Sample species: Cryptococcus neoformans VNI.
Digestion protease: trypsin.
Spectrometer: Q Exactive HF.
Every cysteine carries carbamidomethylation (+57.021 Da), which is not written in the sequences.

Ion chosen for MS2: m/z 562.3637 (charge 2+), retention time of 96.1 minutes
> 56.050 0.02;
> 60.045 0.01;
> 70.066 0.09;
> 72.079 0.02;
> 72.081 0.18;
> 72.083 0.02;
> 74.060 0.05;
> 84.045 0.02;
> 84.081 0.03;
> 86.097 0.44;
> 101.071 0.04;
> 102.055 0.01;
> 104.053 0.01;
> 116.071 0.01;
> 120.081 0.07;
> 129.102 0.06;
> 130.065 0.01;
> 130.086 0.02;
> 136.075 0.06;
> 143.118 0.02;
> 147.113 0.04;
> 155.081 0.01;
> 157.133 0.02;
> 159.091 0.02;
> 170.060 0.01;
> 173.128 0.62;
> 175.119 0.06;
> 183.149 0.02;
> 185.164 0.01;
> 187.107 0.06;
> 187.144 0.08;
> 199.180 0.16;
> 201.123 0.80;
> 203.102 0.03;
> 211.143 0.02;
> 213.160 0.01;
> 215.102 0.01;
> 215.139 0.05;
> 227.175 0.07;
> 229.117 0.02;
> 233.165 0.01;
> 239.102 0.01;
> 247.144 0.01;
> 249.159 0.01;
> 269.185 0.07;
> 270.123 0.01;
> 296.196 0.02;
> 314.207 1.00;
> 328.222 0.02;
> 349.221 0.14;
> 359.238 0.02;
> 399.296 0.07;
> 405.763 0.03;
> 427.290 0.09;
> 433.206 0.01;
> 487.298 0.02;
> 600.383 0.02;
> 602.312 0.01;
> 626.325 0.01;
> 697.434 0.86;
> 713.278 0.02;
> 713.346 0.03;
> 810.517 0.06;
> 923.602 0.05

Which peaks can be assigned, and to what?
70.066 (imm P); 72.081 (imm V); 74.060 (a1); 84.045 (imm Q-NH3); 86.097 (imm L/I); 101.071 (imm Q); 173.128 (a2); 175.119 (y1); 183.149 (internal IP-CO); 185.164 (internal VL-CO); 199.180 (internal LI-CO); 201.123 (b2); 211.143 (internal IP); 213.160 (internal VL); 227.175 (internal LI); 296.196 (b3-H2O); 314.207 (b3); 349.221 (y6²⁺); 359.238 (y3); 399.296 (a4); 405.763 (y7²⁺); 427.290 (b4); 487.298 (y4); 600.383 (y5); 697.434 (y6); 810.517 (y7); 923.602 (y8)

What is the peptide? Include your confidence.
TVLIPIQALR
ID confidence: very high
Alternative assignments: none close

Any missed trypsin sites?
Count: 0.

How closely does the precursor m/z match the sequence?
Against the calculated m/z of 562.3635, the error is +0.3 ppm.